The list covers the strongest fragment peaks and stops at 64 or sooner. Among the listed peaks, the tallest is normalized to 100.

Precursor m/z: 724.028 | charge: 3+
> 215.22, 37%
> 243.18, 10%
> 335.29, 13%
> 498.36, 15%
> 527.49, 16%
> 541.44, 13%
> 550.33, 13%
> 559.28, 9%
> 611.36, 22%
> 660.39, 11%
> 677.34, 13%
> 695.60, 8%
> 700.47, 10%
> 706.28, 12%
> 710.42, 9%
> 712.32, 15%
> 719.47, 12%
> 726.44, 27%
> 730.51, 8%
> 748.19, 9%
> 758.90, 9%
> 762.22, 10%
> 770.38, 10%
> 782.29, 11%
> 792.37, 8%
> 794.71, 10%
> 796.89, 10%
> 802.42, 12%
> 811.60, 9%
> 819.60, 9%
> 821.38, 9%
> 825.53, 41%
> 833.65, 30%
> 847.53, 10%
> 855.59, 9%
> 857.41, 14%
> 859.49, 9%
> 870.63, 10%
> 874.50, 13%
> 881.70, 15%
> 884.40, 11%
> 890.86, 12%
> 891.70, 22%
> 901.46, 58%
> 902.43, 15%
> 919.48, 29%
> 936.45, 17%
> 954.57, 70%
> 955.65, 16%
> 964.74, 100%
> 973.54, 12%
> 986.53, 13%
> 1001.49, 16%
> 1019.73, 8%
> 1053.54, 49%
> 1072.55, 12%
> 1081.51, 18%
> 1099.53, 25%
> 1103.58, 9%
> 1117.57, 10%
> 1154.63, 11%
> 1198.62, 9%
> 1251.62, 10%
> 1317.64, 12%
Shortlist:
1. EIFDSRGNPTVEVDLYTSK: 99%
Molecular formula: C95H148N24O34
Monoisotopic mass: 2169.0590 Da
Bonds covered: 11 of 18
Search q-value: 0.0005
Observed mass: 2169.062 Da
Residues whose order the peaks leave open: E1-I2, F3-D4, S5-N8, T17-K19
What each peak is: y3+ 335.29, y4+ 498.36, y5+ 611.36, y6+ 726.44, y7+ 825.53, y8+ 954.57, y9+ 1053.54, y9++ 527.49, y10+ 1154.63, y11+ 1251.62, y15++ 833.65, y17++ 964.74, b2+ 243.18, b8+ 919.48, b10+ 1117.57, b10++ 559.28, b6-H2O+ 730.51, b8-H2O+ 901.46, b11-H2O+ 1198.62, a2+ 215.22, y8+ isotope 955.65

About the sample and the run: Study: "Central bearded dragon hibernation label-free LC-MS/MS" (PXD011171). This one is from Pogona vitticeps. Proteolytic enzyme: trypsin. Instrument | Orbitrap Fusion Lumos. MS2 resolution: low (0.5 m/z tolerance).